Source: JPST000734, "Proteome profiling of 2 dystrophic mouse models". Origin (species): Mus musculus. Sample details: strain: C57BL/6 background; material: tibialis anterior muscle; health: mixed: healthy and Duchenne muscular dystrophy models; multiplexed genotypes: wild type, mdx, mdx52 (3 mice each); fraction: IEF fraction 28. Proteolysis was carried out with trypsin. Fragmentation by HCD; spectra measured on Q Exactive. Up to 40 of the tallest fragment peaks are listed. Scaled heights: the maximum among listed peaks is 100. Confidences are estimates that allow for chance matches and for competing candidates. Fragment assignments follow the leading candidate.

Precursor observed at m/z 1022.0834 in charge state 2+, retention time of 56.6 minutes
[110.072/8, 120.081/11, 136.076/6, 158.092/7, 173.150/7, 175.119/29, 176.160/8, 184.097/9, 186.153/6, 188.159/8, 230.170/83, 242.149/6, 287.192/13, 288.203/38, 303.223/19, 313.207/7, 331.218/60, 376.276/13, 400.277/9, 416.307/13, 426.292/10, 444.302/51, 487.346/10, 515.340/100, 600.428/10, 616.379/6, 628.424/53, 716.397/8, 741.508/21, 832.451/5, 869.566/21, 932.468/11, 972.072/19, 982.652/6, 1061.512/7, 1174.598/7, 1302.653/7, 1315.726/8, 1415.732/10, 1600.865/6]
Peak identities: y1 +R 175.12; y2 +L 288.20; y5 +K[Succinyl]AE 716.40; y7 +SE 932.47; y8 +E 1061.51; y9 +I 1174.60; y10 +Q 1302.65; y11 +L 1415.73; b1 +[TMT6plex]-T 331.22; b2 +L 444.30; b3 +A 515.34; b4 +I 628.42; b5 +L 741.51; b6 +Q 869.57; b7 +I 982.65; y1-NH3 158.09; b2-H2O 426.29; a1 303.22; a2 416.31; a3 487.35; a4 600.43; int. LQ 242.15; intact tag 230.17
Proposed peptide: [TMT6plex]-TLAILQIESEK[Succinyl]AELR - 85%
Chemical formula: C87[13C]4H156N21[15N]O30
Explained intensity: 80%
Bond coverage: 11 of 14
Organism: Mus musculus
Neutral mass: 2042.152 Da
Order not fixed by the main ion series: S9-E10, K11-E13